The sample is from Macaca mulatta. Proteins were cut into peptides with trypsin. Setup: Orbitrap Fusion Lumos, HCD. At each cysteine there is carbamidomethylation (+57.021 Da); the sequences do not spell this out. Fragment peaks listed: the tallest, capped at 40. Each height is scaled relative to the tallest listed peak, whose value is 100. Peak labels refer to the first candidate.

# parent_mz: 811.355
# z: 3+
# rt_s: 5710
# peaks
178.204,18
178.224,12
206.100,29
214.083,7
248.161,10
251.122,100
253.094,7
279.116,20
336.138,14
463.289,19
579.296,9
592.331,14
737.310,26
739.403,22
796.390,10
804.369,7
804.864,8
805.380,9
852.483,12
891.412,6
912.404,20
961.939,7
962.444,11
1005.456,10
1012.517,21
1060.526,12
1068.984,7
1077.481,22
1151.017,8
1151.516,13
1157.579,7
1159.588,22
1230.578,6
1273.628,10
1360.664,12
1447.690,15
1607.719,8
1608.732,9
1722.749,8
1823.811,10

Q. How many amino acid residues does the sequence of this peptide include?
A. 21 amino acid residues.

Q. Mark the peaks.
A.
- y2, 248.161
- a2, 251.122
- b2, 279.116
- b3, 336.138
- y4, 463.289
- y5, 592.331
- y6, 739.403
- y13++, 804.369
- y13++ iso1, 804.864
- y7, 852.483
- y15++, 912.404
- y16++, 961.939
- y16++ iso1, 962.444
- y17++, 1005.456
- y8, 1012.517
- y19++, 1077.481
- y20++, 1151.017
- y20++ iso1, 1151.516
- y9, 1159.588
- y10, 1273.628
- y11, 1360.664
- y12, 1447.690
- y13, 1607.719
- y13 iso1, 1608.732
- y14, 1722.749
- y15, 1823.811

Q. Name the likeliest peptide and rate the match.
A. MFGSSVTDCSSNFCLFESKTK, 0.99

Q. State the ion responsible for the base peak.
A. mz=251.122; ion=a2; description=the first 2 residues (MF), charge 1+, minus CO